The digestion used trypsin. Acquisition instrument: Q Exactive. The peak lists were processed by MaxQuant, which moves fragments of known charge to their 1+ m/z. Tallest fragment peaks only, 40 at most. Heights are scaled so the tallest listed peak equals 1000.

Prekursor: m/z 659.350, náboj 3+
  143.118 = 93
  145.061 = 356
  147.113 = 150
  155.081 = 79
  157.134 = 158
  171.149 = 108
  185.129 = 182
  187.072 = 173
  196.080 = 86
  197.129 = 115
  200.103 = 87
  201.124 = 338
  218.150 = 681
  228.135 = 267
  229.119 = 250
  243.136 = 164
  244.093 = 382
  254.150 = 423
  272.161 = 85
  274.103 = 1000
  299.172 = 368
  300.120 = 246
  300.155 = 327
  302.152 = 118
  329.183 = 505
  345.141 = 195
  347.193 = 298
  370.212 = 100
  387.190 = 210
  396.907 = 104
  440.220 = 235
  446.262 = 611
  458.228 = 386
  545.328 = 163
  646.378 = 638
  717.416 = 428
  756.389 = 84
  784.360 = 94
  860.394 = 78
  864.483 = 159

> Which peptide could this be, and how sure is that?
SGELAVQALDQFATVVEAK (99%)

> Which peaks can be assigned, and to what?
145.061 = b2, 147.113 = y1, 157.134 = int. LA-28, 185.129 = int. LA, 187.072 = int. GE, 200.103 = int. QA, 201.124 = y2-17, 218.150 = y2, 228.135 = int. VQ, 229.119 = int. LD, 243.136 = int. EL, 244.093 = int. DQ, 254.150 = int. ATV-18, 272.161 = int. ATV, 274.103 = b3, 299.172 = int. AVQ, 300.155 = int. GEL, 329.183 = y3-18, 347.193 = y3, 370.212 = int. AVQA, 387.190 = b4, 446.262 = y4, 458.228 = b5, 545.328 = y5, 646.378 = y6, 717.416 = y7, 756.389 = b8, 864.483 = y8

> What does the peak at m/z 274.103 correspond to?
Ion b3 is the peak at m/z 274.103: the first 3 residues (SGE), charge 1+.

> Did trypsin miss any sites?
None were missed.

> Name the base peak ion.
The annotation at m/z 274.103 is b3, which stands for the first 3 residues (SGE), charge 1+.